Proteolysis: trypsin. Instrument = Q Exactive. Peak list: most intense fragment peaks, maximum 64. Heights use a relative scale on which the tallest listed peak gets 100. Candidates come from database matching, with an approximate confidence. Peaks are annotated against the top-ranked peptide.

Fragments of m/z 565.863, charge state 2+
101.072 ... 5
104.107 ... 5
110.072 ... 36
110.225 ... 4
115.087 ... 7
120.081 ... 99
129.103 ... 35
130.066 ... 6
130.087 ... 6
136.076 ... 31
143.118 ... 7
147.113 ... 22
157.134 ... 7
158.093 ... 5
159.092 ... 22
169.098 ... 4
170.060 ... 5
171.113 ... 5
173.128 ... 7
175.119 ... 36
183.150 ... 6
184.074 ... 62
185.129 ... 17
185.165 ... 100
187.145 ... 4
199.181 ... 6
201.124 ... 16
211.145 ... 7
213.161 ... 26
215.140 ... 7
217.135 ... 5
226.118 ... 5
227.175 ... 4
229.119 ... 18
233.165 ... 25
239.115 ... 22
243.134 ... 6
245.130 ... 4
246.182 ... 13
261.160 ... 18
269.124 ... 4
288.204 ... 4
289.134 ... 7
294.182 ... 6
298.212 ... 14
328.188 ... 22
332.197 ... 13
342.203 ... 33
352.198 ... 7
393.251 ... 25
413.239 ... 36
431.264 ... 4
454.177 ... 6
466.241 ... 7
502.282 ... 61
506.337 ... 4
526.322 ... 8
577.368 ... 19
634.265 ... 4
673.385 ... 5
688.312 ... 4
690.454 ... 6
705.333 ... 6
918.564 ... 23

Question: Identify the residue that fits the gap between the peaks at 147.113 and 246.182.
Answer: Gap 99.069: valine (V), residue mass 99.068.

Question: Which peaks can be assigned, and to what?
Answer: y1 (147.113), y2 (246.182), y3 (393.251), y4 (506.337), y5 (577.368), y6 (690.454), y8 (918.564), b2 (213.161), b3 (328.188), y1-18 (129.103), y1-17 (130.087), a2 (185.165), int. LLA (298.212), int. AIF (332.197), int. LDL (342.203), int. DLLA (413.239), int. AIFV (431.264), F immonium (120.081)

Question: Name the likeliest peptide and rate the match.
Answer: VLDLLAIFVK
Confidence in the match: 0.99

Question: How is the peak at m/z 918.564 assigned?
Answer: The ion y8 gives the peak at m/z 918.564; it corresponds to the last 8 residues (DLLAIFVK), charge 1+.

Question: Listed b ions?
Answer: b2 and b3.